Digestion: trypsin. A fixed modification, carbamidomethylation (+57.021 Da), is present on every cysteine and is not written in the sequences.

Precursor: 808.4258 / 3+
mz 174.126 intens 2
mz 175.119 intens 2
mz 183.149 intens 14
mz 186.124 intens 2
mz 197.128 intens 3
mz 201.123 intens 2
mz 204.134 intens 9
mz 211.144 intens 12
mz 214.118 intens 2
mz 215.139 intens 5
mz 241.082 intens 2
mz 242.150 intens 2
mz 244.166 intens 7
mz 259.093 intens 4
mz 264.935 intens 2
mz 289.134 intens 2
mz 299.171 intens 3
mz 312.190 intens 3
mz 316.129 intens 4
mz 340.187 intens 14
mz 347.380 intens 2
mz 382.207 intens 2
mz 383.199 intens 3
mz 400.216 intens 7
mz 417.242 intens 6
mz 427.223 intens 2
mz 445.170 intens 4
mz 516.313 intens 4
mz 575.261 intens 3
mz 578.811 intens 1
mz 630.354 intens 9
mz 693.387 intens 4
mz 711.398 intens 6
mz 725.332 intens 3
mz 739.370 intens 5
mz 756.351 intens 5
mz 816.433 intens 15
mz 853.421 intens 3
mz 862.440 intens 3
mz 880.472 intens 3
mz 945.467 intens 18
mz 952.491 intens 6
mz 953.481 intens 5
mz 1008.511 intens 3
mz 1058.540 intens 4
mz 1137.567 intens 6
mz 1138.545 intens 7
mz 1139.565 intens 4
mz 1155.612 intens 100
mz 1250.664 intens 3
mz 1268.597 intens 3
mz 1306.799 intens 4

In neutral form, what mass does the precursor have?
That works out to 2422.256 Da: (m/z − 1.00728) × 3.

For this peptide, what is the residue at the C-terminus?
That is lysine (K).

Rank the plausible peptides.
QGLTPLTWEEIPLEWNVNVGK
Conf.: firm

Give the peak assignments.
y2	204.134
y4	417.242
y5	516.313
y6	630.354
y7	816.433
y8	945.467
y10	1155.612
b3	299.171
b4	400.216
b7	711.398
y2-H2O	186.124
b4-H2O	382.207
b7-H2O	693.387
b9-H2O	1008.511
b10-H2O	1137.567
b10-NH3	1138.545
int. PL-CO	183.149
int. LT-H2O	197.128
int. PL	211.144
int. NV	214.118
int. LT	215.139
int. EE-H2O	241.082
int. EE	259.093
int. LTP	312.190
int. WE	316.129
int. EIP	340.187
int. WEE	445.170
int. PLEWNV	739.370
int. PLTWEE	756.351

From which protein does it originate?
Beta-hexosaminidase (SMACR_04610, A0A8S9A4X4), residues 393 to 413.